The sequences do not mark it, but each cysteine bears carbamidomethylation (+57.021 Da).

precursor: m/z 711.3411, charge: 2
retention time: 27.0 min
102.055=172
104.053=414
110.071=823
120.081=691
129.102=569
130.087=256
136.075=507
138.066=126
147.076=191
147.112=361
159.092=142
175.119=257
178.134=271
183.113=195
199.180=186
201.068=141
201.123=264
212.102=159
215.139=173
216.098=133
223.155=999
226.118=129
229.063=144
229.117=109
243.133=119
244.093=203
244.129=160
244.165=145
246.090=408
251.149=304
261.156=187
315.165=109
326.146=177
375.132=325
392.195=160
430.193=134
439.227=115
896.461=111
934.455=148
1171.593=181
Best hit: MNEIIDTNVMNK
Match probability: 0.99
Formula: C58H100N16O21S2; Theoretical neutral mass: 1420.6690 Da; Error: -1.0 ppm; Bond coverage: 6 of 11; Source protein: Mediator of RNA polymerase II transcription subunit 14 (PF3D7_0709300, Q8IBZ6); Residues: 1370-1381; Species: Plasmodium falciparum; Observed mass: 1420.668 Da
Peak assignments: {"102.06": "imm(E)", "104.05": "imm(M)", "129.10": "y1-H2O+", "130.09": "y1-NH3+", "147.11": "y1+", "229.06": "b2-NH3+", "244.13": "y2-NH3+", "246.09": "b2+", "261.16": "y2+", "315.17": "int(TNV)", "375.13": "b3+", "392.20": "y3+", "430.19": "int(DTNV)", "934.46": "y8+"}

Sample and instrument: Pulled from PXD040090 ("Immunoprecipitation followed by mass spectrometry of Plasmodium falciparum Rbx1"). The analysed material came from Plasmodium falciparum 3D7. Proteins were digested with trypsin. Precursors were fragmented using HCD; instrument: Q Exactive HF.